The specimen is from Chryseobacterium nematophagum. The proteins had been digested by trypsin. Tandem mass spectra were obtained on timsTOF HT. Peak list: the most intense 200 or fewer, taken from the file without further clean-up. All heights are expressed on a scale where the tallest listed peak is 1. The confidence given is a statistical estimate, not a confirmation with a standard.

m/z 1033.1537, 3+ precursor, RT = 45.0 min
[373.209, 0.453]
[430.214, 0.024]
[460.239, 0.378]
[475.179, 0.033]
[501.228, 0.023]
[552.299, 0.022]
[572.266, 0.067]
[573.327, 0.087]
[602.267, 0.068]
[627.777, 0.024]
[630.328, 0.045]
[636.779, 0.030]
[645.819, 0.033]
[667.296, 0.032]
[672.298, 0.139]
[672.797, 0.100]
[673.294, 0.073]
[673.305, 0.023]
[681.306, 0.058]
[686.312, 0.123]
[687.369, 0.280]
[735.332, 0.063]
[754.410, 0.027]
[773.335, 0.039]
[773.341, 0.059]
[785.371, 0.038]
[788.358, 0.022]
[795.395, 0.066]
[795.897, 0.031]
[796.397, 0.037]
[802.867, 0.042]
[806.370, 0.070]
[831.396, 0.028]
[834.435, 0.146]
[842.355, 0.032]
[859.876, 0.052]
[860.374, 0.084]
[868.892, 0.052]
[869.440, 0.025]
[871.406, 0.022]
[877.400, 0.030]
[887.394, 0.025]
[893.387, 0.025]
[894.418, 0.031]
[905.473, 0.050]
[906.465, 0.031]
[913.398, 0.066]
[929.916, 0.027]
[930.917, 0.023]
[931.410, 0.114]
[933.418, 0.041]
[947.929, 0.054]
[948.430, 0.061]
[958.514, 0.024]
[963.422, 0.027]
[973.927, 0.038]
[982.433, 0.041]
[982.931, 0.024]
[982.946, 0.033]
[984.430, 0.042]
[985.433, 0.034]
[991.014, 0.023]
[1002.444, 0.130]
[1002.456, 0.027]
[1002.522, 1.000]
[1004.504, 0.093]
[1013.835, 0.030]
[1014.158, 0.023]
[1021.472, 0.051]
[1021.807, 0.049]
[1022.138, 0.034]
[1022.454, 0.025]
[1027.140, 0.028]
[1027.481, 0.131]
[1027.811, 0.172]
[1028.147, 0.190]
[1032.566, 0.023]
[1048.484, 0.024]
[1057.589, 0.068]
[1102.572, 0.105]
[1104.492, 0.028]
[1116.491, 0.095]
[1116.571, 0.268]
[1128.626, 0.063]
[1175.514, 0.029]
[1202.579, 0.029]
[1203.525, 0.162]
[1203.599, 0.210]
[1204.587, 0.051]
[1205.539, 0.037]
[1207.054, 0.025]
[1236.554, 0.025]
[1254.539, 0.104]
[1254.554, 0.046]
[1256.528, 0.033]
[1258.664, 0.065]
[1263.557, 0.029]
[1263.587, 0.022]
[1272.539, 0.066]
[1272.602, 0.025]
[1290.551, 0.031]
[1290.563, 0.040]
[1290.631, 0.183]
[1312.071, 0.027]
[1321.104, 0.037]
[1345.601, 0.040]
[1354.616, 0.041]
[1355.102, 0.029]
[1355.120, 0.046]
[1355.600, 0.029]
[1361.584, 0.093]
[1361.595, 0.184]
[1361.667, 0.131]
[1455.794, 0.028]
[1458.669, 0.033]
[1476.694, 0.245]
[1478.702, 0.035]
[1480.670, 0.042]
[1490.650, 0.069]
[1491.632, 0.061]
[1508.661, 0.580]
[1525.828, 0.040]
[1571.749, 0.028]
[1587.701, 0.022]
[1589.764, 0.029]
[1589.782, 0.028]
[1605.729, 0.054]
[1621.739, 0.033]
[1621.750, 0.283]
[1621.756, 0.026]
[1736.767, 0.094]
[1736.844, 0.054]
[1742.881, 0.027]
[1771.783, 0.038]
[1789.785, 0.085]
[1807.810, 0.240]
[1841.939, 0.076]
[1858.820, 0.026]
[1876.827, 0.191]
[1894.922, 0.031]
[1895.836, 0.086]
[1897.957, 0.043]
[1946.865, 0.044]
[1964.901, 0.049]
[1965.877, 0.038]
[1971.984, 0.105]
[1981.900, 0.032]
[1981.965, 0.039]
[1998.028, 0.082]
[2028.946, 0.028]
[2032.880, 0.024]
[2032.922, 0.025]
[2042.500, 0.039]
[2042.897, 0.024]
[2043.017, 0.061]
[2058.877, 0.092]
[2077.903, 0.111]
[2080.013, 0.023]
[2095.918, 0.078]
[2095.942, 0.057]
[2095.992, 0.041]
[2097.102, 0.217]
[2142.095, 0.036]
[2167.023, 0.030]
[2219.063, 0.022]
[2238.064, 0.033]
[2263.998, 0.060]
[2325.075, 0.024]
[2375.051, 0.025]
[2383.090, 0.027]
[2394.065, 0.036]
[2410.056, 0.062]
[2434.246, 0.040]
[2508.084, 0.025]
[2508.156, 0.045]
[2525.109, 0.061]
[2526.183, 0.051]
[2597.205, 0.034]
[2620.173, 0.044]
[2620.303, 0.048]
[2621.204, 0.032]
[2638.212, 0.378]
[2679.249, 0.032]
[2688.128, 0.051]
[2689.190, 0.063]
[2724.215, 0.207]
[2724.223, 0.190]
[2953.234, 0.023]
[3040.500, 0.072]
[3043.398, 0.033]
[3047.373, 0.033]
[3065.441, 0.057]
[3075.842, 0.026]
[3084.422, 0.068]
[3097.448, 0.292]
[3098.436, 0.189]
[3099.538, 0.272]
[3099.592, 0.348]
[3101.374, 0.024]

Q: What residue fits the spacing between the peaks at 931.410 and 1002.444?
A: Delta = 71.034; match: alanine (A) (residue mass 71.037).

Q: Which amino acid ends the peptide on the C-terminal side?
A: Residue: lysine (K).

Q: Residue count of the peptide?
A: Residues: 31.

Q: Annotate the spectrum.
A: 373.209 y3, 460.239 y4, 573.327 y5, 687.369 y6, 834.435 y7, 905.473 y8, 1002.522 y9, 1116.571 y10, 1203.599 y11, 1290.631 y12, 645.819 y12++, 1361.667 y13, 1476.694 y14, 1589.782 y15, 795.395 y15++, 1736.844 y16, 1894.922 y18, 1981.965 y19, 2095.992 y20, 2167.023 y21, 2238.064 y22, 2325.075 y23, 2526.183 y25, 1263.587 y25++, 2597.205 y26, 501.228 b5, 572.266 b6, 686.312 b7, 773.341 b8, 860.374 b9, 931.410 b10, 1002.444 b11, 1116.491 b12, 1203.525 b13, 1290.563 b14, 1361.595 b15, 1508.661 b16, 1621.750 b17, 1736.767 b18, 1807.810 b19, 2095.918 b22, 2263.998 b24, 2525.109 b26, 2638.212 b27, 1458.669 y14-H2O, 1964.901 y19-NH3, 2508.156 y25-H2O, 842.355 b9-H2O, 913.398 b10-H2O, 984.430 b11-H2O, 1272.539 b14-H2O, 1490.650 b16-H2O, 1491.632 b16-NH3, 1789.785 b19-H2O, 1876.827 b20-H2O, 2077.903 b22-H2O, 2394.065 b25-NH3, 2508.084 b26-NH3, 2620.173 b27-H2O, 1480.670 a16, 1027.140 prec-H2O+++, 1027.481 prec-NH3+++, 3097.448 prec, 630.328 int. PAFNLS, 795.897 y15++ M+1, 796.397 y15++ M+2, 985.433 b11-H2O M+1, 1027.811 prec-NH3+++ M+1, 1028.147 prec-NH3+++ M+2, 3098.436 prec M+1

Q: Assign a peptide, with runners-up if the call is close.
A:
1) IADSNANSSAANSSAFIDASSNPAFNLSPEK	99%